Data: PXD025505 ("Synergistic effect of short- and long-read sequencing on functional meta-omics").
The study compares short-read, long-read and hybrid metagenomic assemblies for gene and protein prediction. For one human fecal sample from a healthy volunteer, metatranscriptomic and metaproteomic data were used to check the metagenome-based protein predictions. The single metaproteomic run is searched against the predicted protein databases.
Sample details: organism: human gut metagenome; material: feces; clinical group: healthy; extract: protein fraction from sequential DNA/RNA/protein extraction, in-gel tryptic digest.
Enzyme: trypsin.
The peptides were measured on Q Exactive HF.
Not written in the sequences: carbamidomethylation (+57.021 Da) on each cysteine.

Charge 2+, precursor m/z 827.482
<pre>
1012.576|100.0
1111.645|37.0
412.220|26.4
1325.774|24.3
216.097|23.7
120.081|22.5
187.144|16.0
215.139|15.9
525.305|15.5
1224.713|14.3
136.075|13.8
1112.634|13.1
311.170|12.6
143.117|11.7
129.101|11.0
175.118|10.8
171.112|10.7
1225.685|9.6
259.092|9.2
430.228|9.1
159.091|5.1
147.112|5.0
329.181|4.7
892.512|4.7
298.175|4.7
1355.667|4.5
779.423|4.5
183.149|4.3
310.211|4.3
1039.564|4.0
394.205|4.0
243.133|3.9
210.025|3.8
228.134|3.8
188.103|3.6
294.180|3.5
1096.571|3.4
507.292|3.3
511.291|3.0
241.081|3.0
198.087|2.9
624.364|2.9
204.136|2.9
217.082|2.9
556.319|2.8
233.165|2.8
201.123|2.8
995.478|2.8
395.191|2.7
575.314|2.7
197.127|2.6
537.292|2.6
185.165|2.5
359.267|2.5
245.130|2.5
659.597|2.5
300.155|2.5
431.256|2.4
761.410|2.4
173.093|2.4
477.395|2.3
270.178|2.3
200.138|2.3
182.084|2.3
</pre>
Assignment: NTLTIVPINLSALER (99%)
Molecular formula: C73H128N20O23
Bonds covered: 7 of 14
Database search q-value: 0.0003
Observed mass: 1652.949 Da
Residues the ladder does not order: N1-T2, P7-L10, S11-E14
Peak labels:
- 175.118: y1
- 575.314: y5
- 1012.576: y9
- 1111.645: y10
- 1325.774: y12
- 216.097: b2
- 329.181: b3
- 430.228: b4
- 198.087: b2-H2O
- 311.170: b3-H2O
- 412.220: b4-H2O
- 525.305: b5-H2O
- 624.364: b6-H2O
- 188.103: a2
- 187.144: int(TL-CO)
- 197.127: int(VP)
- 200.138: int(IN-CO)
- 201.123: int(LS)
- 215.139: int(TL)
- 228.134: int(IN)
- 243.133: int(LE)
- 310.211: int(IVP)